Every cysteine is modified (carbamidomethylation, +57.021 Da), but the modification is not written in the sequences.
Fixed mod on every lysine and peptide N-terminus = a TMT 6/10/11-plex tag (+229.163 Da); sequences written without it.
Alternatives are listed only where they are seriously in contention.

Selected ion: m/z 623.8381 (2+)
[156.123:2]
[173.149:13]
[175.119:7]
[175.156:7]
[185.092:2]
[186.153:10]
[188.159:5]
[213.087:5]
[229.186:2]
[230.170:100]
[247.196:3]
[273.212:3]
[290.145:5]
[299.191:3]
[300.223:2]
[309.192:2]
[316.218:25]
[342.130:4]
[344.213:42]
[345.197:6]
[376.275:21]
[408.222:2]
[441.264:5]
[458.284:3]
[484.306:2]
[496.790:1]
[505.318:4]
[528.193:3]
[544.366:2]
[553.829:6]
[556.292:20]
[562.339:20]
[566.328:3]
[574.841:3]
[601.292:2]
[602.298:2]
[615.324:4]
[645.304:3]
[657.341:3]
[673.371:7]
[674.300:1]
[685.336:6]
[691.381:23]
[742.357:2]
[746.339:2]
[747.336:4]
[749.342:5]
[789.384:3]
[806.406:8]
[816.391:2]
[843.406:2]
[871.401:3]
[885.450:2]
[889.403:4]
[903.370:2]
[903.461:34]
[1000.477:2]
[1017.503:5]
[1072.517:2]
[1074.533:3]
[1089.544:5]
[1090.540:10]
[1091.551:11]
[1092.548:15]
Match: NPDEGEK - low; else NPN(+0.98)EGEK - very low
Ions assigned, assuming the first:
230.170 whole tag
344.213 b1
903.461 y6
316.218 a1
691.381 y4
376.275 y1
556.292 b3
562.339 y3
806.406 y5
673.371 y4-H2O
685.336 b4
441.264 b2
213.087 internal-PD
615.324 prec-NH3^2
505.318 y2
342.130 internal-PDE
657.341 a4
871.401 b6
789.384 y5-NH3
528.193 internal-PDEGE
185.092 internal-PD-CO
742.357 b5
843.406 a6
885.450 y6-H2O

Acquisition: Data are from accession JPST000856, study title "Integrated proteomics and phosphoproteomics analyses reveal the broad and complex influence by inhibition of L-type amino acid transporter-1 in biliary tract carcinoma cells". The sample is from Homo sapiens. The sample: strain: KKU-055; material: biliary tract cancer cells; extract: whole proteome. Cleavage enzyme: trypsin. The measurements were made on Q Exactive.